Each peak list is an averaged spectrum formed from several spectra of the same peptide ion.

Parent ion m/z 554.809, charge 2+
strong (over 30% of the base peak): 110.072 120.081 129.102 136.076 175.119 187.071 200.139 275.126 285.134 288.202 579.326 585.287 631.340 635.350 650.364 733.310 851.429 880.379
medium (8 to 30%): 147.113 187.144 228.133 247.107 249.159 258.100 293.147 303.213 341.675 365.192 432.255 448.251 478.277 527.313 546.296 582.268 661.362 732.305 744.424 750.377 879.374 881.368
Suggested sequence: VGAHIIN(+0.98)DIR (confidence 99%)
PTMs: deamidation on N7; Molecular formula: C48H81N15O15; Intensity explained: 36%; Cleavages seen: 5 of 9; Protein: Dihydropteroate synthase (folP, P0AC13); Residues: 109-118; Species: Escherichia coli
Labelled peaks: 110.072 [immonium H]; 129.102 [a2+]; 175.119 [y1+]; 200.139 [a3+]; 228.133 [b3+]; 288.202 [y2+]; 365.192 [b4+]; 478.277 [b5+]; 546.296 [precursor-NH3++]; 631.340 [y5+]; 744.424 [y6+]

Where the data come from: The sample originates from Escherichia coli. Fragmentation = HCD.